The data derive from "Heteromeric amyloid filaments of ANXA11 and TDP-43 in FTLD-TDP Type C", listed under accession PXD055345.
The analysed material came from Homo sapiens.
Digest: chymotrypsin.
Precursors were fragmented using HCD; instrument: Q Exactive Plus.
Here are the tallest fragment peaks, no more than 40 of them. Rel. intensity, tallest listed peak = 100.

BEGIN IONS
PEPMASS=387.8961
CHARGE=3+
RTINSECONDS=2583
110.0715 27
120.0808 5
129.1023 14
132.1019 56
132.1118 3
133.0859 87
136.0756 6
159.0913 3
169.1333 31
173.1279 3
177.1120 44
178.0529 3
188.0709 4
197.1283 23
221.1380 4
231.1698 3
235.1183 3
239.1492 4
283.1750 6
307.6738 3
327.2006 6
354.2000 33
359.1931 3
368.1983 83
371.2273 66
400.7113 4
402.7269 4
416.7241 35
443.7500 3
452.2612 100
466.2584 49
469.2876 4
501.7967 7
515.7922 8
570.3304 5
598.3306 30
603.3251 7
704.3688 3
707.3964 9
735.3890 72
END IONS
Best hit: RAIQEHPVVL (high, 99%)
Modified residues: none; Formula: C52H88N16O14; Intensity explained: 62%; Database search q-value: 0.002; Species: Homo sapiens; Specificity: one end was not made by the enzyme
Fragment matches:
- 110.07: imm H
- 132.10: y1
- 169.13: internal PV-CO
- 197.13: internal PV
- 231.17: y2
- 235.12: internal HP
- 359.19: b6-H2O++
- 368.20: b6++
- 416.72: b7++
- 452.26: b4-NH3
- 466.26: b8++
- 469.29: b4
- 515.79: b9++
- 598.33: b5
- 707.40: a6
- 735.39: b6